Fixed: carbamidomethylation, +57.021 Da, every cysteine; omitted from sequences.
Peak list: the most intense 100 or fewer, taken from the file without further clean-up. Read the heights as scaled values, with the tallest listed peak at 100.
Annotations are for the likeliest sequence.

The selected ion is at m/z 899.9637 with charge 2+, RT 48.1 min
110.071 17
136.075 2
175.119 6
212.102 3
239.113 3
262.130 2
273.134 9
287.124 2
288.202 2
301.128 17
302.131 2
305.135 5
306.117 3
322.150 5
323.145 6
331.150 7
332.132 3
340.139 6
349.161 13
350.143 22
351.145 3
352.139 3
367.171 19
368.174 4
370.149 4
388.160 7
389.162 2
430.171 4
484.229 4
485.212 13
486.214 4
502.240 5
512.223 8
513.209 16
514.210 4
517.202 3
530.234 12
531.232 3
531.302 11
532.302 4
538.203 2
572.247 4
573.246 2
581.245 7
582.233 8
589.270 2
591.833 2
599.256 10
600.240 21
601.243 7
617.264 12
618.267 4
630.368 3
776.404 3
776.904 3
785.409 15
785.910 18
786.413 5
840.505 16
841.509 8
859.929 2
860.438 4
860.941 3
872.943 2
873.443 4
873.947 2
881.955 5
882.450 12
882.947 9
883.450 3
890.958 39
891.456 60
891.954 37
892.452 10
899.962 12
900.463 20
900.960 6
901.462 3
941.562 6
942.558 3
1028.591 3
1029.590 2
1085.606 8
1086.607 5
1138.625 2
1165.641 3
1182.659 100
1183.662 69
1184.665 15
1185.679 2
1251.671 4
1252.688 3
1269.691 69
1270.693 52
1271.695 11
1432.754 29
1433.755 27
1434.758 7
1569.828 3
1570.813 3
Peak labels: 175.119 y1 | 288.202 y2 | 531.302 y4 | 630.368 y5 | 840.505 y7 | 941.562 y8 | 1028.591 y9 | 1085.606 y10 | 1182.659 y11 | 591.833 y11++ | 1269.691 y12 | 1432.754 y13 | 785.409 y14++ | 367.171 b3 | 530.234 b4 | 617.264 b5 | 1165.641 y11-NH3 | 1251.671 y12-H2O | 776.404 y14-H2O++ | 212.102 b2-H2O | 349.161 b3-H2O | 350.143 b3-NH3 | 512.223 b4-H2O | 513.209 b4-NH3 | 599.256 b5-H2O | 600.240 b5-NH3 | 502.240 a4 | 589.270 a5 | 890.958 precursor-H2O++ | 891.456 precursor-NH3++ | 899.962 precursor++ | 239.113 TH internal | 273.134 HY-CO internal | 301.128 HY internal | 370.149 HYS-H2O internal | 388.160 HYS internal | 485.212 HYSP internal | 110.071 immonium H | 136.075 immonium Y | 302.131 HY internal isotope | 351.145 b3-NH3 isotope | 368.174 b3 isotope | 389.162 HYS internal isotope | 486.214 HYSP internal isotope | 514.210 b4-NH3 isotope | 531.232 b4 isotope | 532.302 y4 isotope | 601.243 b5-NH3 isotope | 618.267 b5 isotope | 776.904 y14-H2O++ isotope | 785.910 y14++ isotope | 786.413 y14++ 2nd isotope | 841.509 y7 isotope | 891.954 precursor-NH3++ isotope | 892.452 precursor-NH3++ 2nd isotope | 900.463 precursor++ isotope | 900.960 precursor++ 2nd isotope | 901.462 precursor++ 3rd isotope | 942.558 y8 isotope | 1029.590 y9 isotope | 1086.607 y10 isotope | 1183.662 y11 isotope | 1184.665 y11 2nd isotope | 1185.679 y11 3rd isotope | 1270.693 y12 isotope | 1271.695 y12 2nd isotope | 1433.755 y13 isotope | 1434.758 y13 2nd isotope
Matches:
* QTHYSPGSTPLVGWLR (confident, 99%)
Mods: none
Chemical formula: C82H123N23O23
Precursor error: -1.9 ppm
Source protein: Snurportin-1 (SNUPN, O95149)
Protein positions: 263-278
Organism: Homo sapiens
Neutral mass: 1797.913 Da
Order not fixed by the main ion series: Q1-T2, P10-L11, G13-W14

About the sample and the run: The sample derives from Homo sapiens. Proteolysis was carried out with trypsin. Fragmentation mode: HCD.